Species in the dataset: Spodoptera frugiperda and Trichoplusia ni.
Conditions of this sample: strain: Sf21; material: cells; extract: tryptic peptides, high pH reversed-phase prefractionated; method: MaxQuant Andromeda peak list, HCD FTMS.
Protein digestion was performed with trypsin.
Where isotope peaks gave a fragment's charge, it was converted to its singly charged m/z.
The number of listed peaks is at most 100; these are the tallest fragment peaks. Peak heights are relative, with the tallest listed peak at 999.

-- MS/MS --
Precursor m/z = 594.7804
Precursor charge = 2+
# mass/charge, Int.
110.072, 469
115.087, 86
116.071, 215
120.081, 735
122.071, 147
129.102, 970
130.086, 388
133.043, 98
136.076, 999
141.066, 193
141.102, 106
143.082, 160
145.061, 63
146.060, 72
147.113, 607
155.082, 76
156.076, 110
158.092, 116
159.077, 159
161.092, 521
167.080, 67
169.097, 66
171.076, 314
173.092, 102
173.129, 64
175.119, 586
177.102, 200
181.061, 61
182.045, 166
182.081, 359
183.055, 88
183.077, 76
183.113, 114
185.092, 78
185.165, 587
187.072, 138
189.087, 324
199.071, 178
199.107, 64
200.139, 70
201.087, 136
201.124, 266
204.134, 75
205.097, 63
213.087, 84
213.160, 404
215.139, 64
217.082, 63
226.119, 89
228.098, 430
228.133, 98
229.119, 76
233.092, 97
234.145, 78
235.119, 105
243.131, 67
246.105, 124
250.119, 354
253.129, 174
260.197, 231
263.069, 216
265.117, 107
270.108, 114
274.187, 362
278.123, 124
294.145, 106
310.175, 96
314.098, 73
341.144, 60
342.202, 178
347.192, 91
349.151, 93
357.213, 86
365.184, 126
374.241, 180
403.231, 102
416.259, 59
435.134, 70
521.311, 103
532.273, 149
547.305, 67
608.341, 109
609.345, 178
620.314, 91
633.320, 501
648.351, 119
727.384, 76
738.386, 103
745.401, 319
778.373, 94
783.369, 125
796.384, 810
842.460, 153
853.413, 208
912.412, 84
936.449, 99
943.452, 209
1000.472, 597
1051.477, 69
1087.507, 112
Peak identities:
  175.12 y(1)
  274.19 y(2)
  403.23 y(3)
  532.27 y(4)
  633.32 y(5)
  796.38 y(6)
  943.45 y(7)
  1000.47 y(8)
  1087.51 y(9)
  189.09 b(2)
  246.11 b(3)
  158.09 y(1)-NH3
  778.37 y(6)-H2O
  171.08 b(2)-H2O
  228.10 b(3)-H2O
  161.09 a(2)
  120.08 imm F
  136.08 imm Y
Likeliest peptide: TSGFYTEEVR
Match probability: 0.99
Close rivals: none found
Monoisotopic mass: 1187.5459 Da
Mass error: +0.3 ppm
Backbone bonds with an ion: 9 of 9
Residues whose order the peaks leave open: none